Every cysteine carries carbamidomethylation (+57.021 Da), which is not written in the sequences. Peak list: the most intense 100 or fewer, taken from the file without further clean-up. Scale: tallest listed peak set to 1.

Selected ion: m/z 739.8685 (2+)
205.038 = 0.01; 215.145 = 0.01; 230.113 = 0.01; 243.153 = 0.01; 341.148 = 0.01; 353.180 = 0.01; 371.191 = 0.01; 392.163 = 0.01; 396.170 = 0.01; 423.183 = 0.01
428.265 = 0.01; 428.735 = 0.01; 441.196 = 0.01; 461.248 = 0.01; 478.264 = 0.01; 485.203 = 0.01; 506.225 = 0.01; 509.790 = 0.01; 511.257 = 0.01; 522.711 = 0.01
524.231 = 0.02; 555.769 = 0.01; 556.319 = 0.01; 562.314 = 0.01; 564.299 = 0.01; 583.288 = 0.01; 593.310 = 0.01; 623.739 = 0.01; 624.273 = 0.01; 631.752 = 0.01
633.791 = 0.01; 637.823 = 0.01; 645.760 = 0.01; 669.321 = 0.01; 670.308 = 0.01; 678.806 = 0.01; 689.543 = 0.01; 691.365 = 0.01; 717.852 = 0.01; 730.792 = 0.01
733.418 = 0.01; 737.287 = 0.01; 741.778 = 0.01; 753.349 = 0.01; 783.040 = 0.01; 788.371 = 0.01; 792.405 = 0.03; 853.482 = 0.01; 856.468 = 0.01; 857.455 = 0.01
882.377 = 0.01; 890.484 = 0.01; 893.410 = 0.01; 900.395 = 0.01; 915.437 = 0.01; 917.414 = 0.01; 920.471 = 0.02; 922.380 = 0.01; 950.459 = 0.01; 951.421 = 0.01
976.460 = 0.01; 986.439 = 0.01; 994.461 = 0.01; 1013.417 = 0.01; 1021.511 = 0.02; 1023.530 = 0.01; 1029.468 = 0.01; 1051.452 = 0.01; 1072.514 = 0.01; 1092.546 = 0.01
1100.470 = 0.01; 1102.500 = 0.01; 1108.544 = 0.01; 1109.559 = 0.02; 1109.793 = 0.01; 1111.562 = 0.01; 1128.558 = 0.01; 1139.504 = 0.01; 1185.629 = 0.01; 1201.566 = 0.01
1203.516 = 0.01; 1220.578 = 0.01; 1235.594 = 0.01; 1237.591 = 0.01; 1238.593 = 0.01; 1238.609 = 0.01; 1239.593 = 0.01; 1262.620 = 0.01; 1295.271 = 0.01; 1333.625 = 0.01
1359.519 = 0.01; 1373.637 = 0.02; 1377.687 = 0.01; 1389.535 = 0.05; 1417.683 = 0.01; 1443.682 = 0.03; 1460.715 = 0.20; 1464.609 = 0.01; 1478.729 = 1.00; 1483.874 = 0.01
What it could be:
* QLESTQTESNK[hydroxyisobutyryl]K [doubtful, 35%]
Neutral mass: 1477.722 Da
Fragment assignments: 353.180 b_3-H2O | 371.191 b_3 | 441.196 b_4-NH3 | 511.257 y_8 2+ | 562.314 y_4 | 669.321 b_6-H2O | 670.308 b_6-NH3 | 691.365 y_5 | 788.371 b_7 | 792.405 y_6 | 900.395 b_8-NH3 | 917.414 b_8 | 920.471 y_7 | 986.439 b_9-H2O | 1021.511 y_8 | 1100.470 b_10-H2O | 1108.544 y_9 | 1220.578 y_10-NH3 | 1237.591 y_10 | 1238.593 y_10 M+1 | 1239.593 y_10 M+2 | 1333.625 y_11-NH3 | 1478.729 p

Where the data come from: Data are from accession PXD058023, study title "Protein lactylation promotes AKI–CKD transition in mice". The specimen is from Mus musculus. The sample: material: kidney. The proteins underwent trypsin digestion. Instrument = timsTOF Pro. Peaks come from MaxQuant's processed lists, in which most multiply charged fragments are given as 1+.